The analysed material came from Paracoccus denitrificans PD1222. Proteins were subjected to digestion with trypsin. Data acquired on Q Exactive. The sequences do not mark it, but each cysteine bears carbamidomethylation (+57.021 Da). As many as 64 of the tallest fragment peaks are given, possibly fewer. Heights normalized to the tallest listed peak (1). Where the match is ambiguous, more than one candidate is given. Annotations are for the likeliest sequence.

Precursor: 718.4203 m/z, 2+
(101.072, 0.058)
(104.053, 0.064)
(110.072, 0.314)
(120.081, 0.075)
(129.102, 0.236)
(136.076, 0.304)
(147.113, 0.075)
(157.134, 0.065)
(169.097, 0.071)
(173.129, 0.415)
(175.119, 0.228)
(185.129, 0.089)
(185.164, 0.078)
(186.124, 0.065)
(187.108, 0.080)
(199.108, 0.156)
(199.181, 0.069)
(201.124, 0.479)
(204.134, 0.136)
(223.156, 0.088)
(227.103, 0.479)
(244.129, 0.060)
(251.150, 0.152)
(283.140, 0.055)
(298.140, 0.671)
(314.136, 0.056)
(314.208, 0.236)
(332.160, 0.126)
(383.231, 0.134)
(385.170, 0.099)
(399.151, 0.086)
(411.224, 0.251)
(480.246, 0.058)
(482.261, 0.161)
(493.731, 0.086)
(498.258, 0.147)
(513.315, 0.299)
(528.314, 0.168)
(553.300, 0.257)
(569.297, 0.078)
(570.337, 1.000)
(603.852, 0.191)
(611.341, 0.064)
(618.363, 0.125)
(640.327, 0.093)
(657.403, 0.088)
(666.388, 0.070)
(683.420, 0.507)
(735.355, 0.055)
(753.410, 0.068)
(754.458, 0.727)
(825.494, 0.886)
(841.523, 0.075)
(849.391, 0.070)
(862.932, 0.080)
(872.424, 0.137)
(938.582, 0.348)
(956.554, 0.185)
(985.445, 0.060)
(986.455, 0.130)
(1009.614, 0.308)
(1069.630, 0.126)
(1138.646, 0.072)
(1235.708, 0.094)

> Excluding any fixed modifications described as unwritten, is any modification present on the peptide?
No.

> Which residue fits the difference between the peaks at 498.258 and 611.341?
The observed gap, 113.083, agrees with the residue mass of leucine or isoleucine (L/I), 113.084.

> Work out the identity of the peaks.
| m/z | ion |
|---|---|
| 175.12 | y1+ +R |
| 513.32 | y5+ |
| 570.34 | y6+ +G |
| 683.42 | y7+ +I |
| 754.46 | y8+ +A |
| 825.49 | y9+ +A |
| 938.58 | y10+ +L |
| 1009.61 | y11+ +A |
| 1235.71 | y13+ +PE |
| 618.36 | y13++ |
| 201.12 | b2+ +LS |
| 498.26 | b5+ +PEA |
| 611.34 | b6+ +L |
| 753.41 | b8+ +AA |
| 666.39 | y7-NH3+ |
| 480.25 | b5-H2O+ |
| 173.13 | a2+ |
| 157.13 | int. AL-CO |
| 169.10 | int. PA |
| 185.13 | int. AL |
| 199.11 | int. PE-CO |
| 227.10 | int. PE |
| 298.14 | int. PEA |
| 314.14 | int. SPE |
| 385.17 | int. SPEA |
| 411.22 | int. PEAL |
| 482.26 | int. PEALA |
| 553.30 | int. PEALAA |

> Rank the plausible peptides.
LSPEALAAIGPAAVR (0.99)

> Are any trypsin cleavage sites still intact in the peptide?
Count: 0.

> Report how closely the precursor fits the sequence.
The expected m/z is 718.4170, making the error +4.6 ppm.